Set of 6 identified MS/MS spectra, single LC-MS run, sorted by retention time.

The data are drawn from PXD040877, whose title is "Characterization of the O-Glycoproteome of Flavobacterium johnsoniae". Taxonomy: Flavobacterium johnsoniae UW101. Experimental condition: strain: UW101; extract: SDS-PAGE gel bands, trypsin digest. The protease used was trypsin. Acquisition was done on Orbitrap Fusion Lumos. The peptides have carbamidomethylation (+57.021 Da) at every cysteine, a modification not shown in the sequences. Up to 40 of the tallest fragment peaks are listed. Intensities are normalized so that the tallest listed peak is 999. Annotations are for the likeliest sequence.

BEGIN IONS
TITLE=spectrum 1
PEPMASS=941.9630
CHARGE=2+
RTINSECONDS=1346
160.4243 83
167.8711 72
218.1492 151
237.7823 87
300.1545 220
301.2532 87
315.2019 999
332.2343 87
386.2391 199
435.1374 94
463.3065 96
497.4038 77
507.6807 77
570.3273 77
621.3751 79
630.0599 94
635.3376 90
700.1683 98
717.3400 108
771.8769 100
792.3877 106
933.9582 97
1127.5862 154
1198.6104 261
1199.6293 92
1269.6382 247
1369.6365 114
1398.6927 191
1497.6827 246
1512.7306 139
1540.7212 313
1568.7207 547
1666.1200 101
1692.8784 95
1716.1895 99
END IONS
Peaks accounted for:
218.1492	y2
300.1545	b3
315.2019	y3
386.2391	y4
635.3376	y12(2+)
792.3877	y15(2+)
1127.5862	y10
1198.6104	y11
1269.6382	y12
1369.6365	b13
1398.6927	y13
1497.6827	b14
1512.7306	y14
1540.7212	a15
1568.7207	b15
Best candidate: IADANEAAAQREEQAPAK (confident, 99%)
Modified residues: none
Neutral mass: 1881.911 Da

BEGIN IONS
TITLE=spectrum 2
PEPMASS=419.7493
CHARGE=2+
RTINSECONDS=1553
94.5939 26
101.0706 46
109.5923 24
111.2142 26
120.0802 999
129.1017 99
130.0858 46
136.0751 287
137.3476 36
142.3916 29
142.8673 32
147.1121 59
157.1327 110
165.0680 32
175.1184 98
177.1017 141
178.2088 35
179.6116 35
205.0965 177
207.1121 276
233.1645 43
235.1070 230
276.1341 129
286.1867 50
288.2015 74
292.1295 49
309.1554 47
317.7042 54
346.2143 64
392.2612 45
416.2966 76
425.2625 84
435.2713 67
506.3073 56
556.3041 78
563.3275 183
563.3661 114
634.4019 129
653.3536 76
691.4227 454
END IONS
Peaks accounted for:
120.0802	immonium F
129.1017	y1-18
130.0858	y1-17
147.1121	y1
177.1017	a2
205.0965	b2
276.1341	b3
286.1867	y2-17
317.7042	y5(2+)
346.2143	y6(2+)
416.2966	y3
563.3661	y4
634.4019	y5
691.4227	y6
Best candidate: FGAFIRK (confident, 98%)
Modified residues: none
Neutral mass: 837.484 Da

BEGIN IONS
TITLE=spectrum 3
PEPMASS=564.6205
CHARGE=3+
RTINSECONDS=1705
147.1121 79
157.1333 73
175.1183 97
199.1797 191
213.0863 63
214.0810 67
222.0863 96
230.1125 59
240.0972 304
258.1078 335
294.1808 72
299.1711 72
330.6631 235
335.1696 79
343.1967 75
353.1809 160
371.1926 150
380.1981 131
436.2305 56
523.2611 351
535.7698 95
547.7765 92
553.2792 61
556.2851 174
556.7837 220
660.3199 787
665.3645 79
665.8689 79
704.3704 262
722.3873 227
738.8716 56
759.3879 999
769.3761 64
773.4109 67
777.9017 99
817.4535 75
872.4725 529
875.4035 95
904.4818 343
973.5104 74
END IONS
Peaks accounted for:
147.1121	y1
294.1808	y2
665.3645	y12(2+)
665.8689	y12(2+) 13C
704.3704	y6
722.3873	y13(2+)
817.4535	y7
875.4035	b8
Best candidate: M(ox)TNGDRLAISVSHFK (probable, 90%)
Modified residues: oxidation on M1
Neutral mass: 1690.840 Da

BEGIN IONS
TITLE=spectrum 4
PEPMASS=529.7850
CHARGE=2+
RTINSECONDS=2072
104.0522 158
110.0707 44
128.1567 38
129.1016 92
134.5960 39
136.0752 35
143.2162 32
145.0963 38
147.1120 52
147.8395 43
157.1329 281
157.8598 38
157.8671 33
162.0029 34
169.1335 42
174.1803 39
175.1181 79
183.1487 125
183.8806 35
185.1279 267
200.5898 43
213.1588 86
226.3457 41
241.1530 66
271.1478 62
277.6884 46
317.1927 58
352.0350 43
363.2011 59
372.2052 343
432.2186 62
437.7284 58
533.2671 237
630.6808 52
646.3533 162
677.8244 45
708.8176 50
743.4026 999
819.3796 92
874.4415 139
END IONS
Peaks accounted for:
104.0522	immonium M
157.1329	a2
175.1181	y1
185.1279	b2
317.1927	y3
363.2011	y7-18(2+)
372.2052	y7(2+)
432.2186	y4
437.7284	y8(2+)
533.2671	y5
646.3533	y6
743.4026	y7
874.4415	y8
Best candidate: ALMPLTDAAR (confident, 99%)
Modified residues: none
Neutral mass: 1057.555 Da

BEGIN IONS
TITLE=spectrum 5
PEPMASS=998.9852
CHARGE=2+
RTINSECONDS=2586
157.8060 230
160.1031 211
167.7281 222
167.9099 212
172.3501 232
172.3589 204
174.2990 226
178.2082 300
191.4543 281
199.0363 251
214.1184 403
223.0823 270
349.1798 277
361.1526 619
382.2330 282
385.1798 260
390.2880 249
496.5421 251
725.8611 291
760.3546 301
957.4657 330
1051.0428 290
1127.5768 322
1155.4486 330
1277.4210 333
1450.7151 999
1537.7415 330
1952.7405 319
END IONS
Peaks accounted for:
214.1184	b2
361.1526	b3
725.8611	y14(2+)
957.4657	y9
1127.5768	y11
1450.7151	y14
1537.7415	y15
Best candidate: VNM(ox)VSPPEGLTGEGFFATK (probable, 90%)
Modified residues: oxidation on M3
Neutral mass: 1995.956 Da

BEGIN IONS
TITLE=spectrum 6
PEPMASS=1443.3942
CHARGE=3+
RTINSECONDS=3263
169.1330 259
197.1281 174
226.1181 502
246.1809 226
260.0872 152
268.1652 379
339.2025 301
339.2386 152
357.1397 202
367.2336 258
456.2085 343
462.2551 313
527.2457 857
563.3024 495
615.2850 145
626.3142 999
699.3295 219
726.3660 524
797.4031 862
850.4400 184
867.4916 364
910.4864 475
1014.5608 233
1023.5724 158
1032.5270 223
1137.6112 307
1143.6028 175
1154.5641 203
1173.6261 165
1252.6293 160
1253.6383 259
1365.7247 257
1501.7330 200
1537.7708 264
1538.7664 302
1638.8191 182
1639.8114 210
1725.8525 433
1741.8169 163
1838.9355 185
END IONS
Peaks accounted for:
169.1330	int(PV-28)
197.1281	int(PV)
226.1181	int(PQ)
246.1809	y2
260.0872	b3
268.1652	int(PVA)
339.2025	int(PQL)
357.1397	b4
367.2336	int(PVAV)
456.2085	b5
462.2551	y4
527.2457	b6
563.3024	y5
626.3142	b7
726.3660	y6
797.4031	y7
850.4400	b16(2+)
867.4916	b9
910.4864	y8
1014.5608	b10
1023.5724	y9
1032.5270	y19(2+)
1137.6112	y10
1143.6028	b11
1252.6293	y11
1365.7247	y12
1537.7708	y14
1538.7664	b29(2+)
1638.8191	y15
1639.8114	y15 13C
1725.8525	y16
1838.9355	y17
Best candidate: SGDPVAVKLFEENNKAVMTSFPQLSTGDIDNIIAYTSEVK (confident, 99%)
Modified residues: none
Neutral mass: 4327.161 Da